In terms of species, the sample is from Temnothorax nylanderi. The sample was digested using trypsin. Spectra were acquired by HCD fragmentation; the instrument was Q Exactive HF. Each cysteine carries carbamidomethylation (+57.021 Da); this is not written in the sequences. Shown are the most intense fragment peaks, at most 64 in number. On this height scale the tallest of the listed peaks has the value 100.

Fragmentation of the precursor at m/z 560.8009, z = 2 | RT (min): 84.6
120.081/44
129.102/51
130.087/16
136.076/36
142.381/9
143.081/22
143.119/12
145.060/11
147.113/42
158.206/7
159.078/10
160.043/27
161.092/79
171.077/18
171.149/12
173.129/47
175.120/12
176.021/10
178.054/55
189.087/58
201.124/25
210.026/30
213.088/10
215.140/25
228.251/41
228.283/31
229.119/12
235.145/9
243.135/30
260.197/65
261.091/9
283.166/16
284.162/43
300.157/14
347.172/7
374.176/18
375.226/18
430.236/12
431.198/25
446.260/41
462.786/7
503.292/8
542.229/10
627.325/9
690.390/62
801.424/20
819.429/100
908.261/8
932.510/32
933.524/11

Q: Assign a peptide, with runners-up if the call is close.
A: TSIEMLADLK (confidence 0.99)

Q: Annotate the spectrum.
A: 129.10 -> y_1-H2O, 130.09 -> y_1-NH3, 147.11 -> y_1, 161.09 -> a_2, 171.08 -> b_2-H2O, 173.13 -> internal SI-CO, 189.09 -> b_2, 201.12 -> internal SI, 215.14 -> internal IE-CO, 229.12 -> internal DL, 243.14 -> internal IE, 260.20 -> y_2, 261.09 -> internal EM, 284.16 -> b_3-H2O, 300.16 -> internal LAD, 374.18 -> internal IEM, 375.23 -> y_3, 431.20 -> internal MLAD, 446.26 -> y_4, 690.39 -> y_6, 801.42 -> y_7-H2O, 819.43 -> y_7, 932.51 -> y_8